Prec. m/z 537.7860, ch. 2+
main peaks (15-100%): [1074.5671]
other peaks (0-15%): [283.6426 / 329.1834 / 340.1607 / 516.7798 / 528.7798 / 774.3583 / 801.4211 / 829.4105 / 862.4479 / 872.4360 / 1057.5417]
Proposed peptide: RGQISGTEAR
How sure: 0.60
Measured neutral mass: 1073.557 Da
Annotated peaks:
  829.4105 b8
  801.4211 a8
  528.7798 prec-H2O++
  1074.5671 prec

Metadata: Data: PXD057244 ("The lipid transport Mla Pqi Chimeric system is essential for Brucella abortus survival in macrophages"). The sample analysed here came from Brucella abortus. The peptides come from proteins digested with trypsin. The experiment used timsTOF Pro as its mass spectrometer.